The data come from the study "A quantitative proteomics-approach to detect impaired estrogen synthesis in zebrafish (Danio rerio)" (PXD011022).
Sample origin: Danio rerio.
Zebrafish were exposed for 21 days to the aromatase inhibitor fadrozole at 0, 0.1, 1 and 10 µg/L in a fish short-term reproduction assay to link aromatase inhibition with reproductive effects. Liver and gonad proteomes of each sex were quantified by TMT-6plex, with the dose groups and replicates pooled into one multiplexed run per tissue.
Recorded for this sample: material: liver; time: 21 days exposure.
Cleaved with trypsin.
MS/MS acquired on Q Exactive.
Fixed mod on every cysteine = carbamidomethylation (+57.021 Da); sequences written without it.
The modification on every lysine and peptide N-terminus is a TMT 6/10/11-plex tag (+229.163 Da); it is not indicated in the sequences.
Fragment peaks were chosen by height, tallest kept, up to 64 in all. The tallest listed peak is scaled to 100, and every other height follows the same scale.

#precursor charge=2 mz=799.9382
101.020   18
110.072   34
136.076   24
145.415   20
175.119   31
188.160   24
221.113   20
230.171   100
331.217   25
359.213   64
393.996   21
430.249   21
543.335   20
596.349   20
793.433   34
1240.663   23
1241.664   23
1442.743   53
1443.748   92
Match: EAIYSIQYNIR, 0.99
PTMs: only the fixed ones; Formula: C70[13C]4H116N17[15N]O21; Monoisotopic mass: 1597.8667 Da; Bond coverage: 5 of 10; Neutral mass: 1597.862 Da
Matched peaks:
- tag ion, 230.17
- b1, 359.21
- b5, 793.43
- y1, 175.12
- a1, 331.22
- Imm-Y, 136.08
- y10 M+1, 1241.66
- y10, 1240.66
- b2, 430.25
- b3, 543.34